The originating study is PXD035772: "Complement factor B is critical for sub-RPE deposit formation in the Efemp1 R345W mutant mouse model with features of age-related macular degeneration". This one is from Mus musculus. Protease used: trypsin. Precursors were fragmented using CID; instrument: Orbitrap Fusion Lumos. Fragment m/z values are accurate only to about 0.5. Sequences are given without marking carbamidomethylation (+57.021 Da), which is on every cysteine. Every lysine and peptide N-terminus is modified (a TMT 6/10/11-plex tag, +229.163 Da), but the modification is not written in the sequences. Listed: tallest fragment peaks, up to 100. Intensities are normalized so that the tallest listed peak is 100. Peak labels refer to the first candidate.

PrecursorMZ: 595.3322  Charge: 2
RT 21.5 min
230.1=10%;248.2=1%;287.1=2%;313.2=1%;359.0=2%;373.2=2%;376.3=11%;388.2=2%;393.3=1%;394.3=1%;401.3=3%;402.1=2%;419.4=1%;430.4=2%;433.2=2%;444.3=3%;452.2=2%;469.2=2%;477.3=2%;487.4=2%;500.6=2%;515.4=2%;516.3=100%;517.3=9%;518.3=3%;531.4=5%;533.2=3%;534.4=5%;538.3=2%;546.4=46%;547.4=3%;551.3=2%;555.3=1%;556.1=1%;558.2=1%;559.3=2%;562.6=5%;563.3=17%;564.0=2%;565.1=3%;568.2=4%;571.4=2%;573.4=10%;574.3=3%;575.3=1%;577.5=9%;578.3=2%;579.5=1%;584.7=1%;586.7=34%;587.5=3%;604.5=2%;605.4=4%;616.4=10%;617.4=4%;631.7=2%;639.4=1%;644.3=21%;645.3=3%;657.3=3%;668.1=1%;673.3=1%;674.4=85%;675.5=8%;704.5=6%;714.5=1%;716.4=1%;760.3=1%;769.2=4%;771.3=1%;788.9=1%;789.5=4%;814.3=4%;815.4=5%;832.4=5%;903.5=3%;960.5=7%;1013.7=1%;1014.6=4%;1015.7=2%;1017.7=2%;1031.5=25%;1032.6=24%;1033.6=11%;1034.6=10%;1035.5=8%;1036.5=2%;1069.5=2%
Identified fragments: 516.3 -> y4, 674.4 -> b4, 586.7 -> precursor-18^2, 573.4 -> b3, 517.3 -> y4 13C, 675.5 -> b4 13C, 574.3 -> b3 13C, 388.2 -> y3
Candidate sequences:
1. M(+15.99)PVTQNVR (about even, 45%)